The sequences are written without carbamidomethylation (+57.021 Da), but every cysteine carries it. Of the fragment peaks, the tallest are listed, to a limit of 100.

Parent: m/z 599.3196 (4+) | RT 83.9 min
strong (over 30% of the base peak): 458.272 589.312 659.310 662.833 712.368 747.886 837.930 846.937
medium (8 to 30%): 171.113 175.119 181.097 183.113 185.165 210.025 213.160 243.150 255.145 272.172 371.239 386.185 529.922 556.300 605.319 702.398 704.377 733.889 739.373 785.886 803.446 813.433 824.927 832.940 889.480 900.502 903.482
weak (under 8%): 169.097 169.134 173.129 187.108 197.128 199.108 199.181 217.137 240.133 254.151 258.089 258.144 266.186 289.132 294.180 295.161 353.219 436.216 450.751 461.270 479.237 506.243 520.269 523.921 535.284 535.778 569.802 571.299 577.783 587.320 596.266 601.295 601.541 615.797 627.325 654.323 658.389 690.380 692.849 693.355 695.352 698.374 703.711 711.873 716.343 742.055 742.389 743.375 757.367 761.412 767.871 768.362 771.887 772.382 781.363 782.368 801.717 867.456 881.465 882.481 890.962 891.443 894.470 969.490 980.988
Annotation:
* 169.097 = internal AP
* 169.134 = internal VP-CO
* 171.113 = b(2)
* 175.119 = y(1)
* 181.097 = internal PT-H2O
* 187.108 = internal SV
* 197.128 = internal VP
* 199.108 = internal PT
* 255.145 = y(2)-NH3
* 258.144 = a(3)
* 272.172 = y(2)
* 295.161 = y(5)++
* 371.239 = y(3)
* 450.751 = y(8)++
* 458.272 = y(4)
* 571.299 = y(5)-H2O
* 589.312 = y(5)
* 605.319 = b(11)++
* 654.323 = b(12)-NH3++
* 662.833 = b(12)++
* 702.398 = y(6)
* 703.711 = y(19)+++
* 712.368 = b(13)++
* 739.373 = b(7)
* 742.055 = y(20)+++
* 742.389 = y(20)+++ M+1
* 747.886 = b(14)++
* 803.446 = y(7)
* 837.930 = b(16)-H2O++
* 846.937 = b(16)++
* 882.481 = y(8)-H2O
* 894.470 = b(17)-H2O++
* 900.502 = y(8)
* 903.482 = b(17)++
Rank 1: GLDARPEVTRNDVAPTLMSVPR
Reliability: almost certain
Could also be: none
PTMs: none
Formula: C101H172N32O33S
Bonds covered: 14 of 21
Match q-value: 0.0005
Protein match: Cadherin-1 (CDH1, P12830)
Location: 775-796
Precursor neutral mass: 2393.249 Da

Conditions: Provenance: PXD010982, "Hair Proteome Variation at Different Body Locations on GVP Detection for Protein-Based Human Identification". Organism: Homo sapiens. Conditions of this sample: material: hair. For digestion, trypsin was used. The peptide ions were fragmented by HCD; the mass spectrometer was Q Exactive.